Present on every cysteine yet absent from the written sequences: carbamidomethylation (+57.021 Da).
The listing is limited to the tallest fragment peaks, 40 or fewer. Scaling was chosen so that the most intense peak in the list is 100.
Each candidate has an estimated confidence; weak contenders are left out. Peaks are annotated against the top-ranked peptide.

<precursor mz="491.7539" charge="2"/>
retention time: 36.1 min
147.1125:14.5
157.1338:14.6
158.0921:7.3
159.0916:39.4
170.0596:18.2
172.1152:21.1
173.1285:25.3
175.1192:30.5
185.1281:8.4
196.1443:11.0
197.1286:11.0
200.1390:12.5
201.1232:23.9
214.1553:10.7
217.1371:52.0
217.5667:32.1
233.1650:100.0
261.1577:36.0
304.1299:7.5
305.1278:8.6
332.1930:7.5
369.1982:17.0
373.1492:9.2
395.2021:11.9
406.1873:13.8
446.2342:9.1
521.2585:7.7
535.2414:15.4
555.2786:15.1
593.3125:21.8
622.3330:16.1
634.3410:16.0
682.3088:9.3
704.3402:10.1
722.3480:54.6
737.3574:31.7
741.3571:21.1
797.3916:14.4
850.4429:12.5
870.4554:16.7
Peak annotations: 147.1125 -> y1 +K, 332.1930 -> y3 +AN, 446.2342 -> y4 +N, 261.1577 -> b2 +FI, 722.3480 -> b6, 704.3402 -> b6-H2O, 233.1650 -> a2
Matches:
#1 FIEFNANK (0.99)
Molecular formula: C46H67N11O13; Calculated monoisotopic mass: 981.4920 Da; Backbone bonds with an ion: 5 of 7; Organism: Bos taurus

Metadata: Origin (species): Bos taurus. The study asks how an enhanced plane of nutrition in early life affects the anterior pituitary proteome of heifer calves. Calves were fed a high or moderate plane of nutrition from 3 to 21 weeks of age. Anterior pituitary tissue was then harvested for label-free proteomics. Protein cleavage by trypsin. Instrument and fragmentation method: Q Exactive HF, HCD.